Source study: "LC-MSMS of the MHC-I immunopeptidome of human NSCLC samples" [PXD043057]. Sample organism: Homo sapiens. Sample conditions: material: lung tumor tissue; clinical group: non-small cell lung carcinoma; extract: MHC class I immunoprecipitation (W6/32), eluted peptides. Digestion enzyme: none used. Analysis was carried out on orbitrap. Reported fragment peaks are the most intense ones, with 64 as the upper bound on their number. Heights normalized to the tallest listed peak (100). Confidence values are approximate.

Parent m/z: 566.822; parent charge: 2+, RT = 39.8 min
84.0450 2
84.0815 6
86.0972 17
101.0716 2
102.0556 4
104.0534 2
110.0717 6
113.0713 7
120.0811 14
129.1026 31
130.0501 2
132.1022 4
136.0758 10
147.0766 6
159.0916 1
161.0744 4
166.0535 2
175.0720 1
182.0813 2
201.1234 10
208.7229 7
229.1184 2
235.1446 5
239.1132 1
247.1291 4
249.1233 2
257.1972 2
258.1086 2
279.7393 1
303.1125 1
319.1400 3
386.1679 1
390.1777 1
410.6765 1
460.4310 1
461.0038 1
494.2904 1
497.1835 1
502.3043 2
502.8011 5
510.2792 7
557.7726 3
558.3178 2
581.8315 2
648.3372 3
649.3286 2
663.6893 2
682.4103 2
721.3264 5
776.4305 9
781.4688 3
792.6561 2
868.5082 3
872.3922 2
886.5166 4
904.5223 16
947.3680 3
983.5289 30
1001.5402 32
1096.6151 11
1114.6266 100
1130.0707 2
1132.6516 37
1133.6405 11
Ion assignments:
  84.0450 E-H2O immonium
  84.0815 K-NH3 immonium
  86.0972 L/I immonium
  102.0556 a1
  132.1022 y1
  159.0916 W immonium
  201.1234 a2
  229.1184 b2
  247.1291 y2
  502.3043 y8^2+
  648.3372 y5
  776.4305 y6
  781.4688 b6-H2O
  868.5082 b7-H2O
  886.5166 b7
  904.5223 y7
  983.5289 b8-H2O
  1001.5402 b8
Assignment: EVKKKWSDL
How sure: 99%
Modified residues: none | Calculated mass: 1131.6288 Da | Intensity explained: 32% | Bond coverage: 6 of 8 | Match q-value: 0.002 | Source protein: Nuclear apoptosis-inducing factor 1 (NAIF1, Q69YI7) | Position in protein: 67-75 | Protein's organism: Homo sapiens | Observed mass: 1131.629 Da | Stretches of unproven order: K5-S7